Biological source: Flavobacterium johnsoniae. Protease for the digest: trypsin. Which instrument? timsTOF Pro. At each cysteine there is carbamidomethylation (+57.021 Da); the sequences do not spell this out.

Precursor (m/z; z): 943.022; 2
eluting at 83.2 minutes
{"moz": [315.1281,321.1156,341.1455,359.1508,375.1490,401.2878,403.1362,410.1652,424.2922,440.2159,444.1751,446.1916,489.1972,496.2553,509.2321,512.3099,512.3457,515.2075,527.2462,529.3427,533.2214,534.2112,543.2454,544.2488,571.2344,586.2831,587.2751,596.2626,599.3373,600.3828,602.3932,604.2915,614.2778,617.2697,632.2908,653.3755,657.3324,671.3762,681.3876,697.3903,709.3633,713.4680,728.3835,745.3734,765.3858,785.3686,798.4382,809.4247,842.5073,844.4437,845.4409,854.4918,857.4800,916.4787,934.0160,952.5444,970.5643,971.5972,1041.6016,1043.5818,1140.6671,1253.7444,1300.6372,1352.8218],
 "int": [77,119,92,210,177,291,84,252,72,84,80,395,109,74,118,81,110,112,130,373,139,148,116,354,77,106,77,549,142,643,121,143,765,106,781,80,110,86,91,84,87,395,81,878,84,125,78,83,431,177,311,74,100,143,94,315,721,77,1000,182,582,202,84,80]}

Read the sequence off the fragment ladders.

Converting the precursor at m/z 943.022 (2+) to neutral mass gives 1884.029 Da.

y series | from C-terminus | start H2O + H+ (19.018):
y(n) 401.2878: +382.2700 = an unread stretch
y(n) 529.3427: +128.0549 = Q
y(n) 600.3828: +71.0401 = A
y(n) 713.4680: +113.0852 = L/I
y(n) 842.5073: +129.0393 = E
y(n) 970.5643: +128.0570 = Q
y(n) 1041.6016: +71.0373 = A
y(n) 1140.6671: +99.0655 = V
y(n) 1253.7444: +113.0773 = L/I
y(n) 1352.8218: +99.0774 = V
Remaining mass between the last y ion and MH+: 532.21 = an unread stretch

Start at 1.007 (a proton) and follow the b series from the N-terminus:
b(n) 375.1490: +374.1417 = an unread stretch
b(n) 446.1916: +71.0426 = A
b(n) 533.2214: +87.0298 = S
b(n) 632.2908: +99.0694 = V
b(n) 745.3734: +113.0826 = L/I
b(n) 844.4437: +99.0703 = V

Sequence with mass gaps: [374.1417 Da]ASVLVAQELAQ[382.2700 Da]. L = Leu or Ile.

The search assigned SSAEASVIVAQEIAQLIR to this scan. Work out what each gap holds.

374.1417 Da is SSAE, whose residues add up to 374.144.
382.2700 Da is LIR, whose residues add up to 382.269.
The peptide's calculated mass is 1884.032 Da.

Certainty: near certain
Assigned peaks: 1041.60 -> y9; 745.37 -> b8; 632.29 -> b7; 614.28 -> b7-H2O; 970.56 -> y8; 600.38 -> y5; 1140.67 -> y10; 842.51 -> y7; 446.19 -> b5; 713.47 -> y6; 529.34 -> y4; 952.54 -> y8-H2O; 401.29 -> y3; 1253.74 -> y11; 375.15 -> b4; 844.44 -> b9; 604.29 -> a7; 533.22 -> b6; 515.21 -> b6-H2O; 934.02 -> precursor-H2O(2+); 512.31 -> y4-NH3; 1352.82 -> y12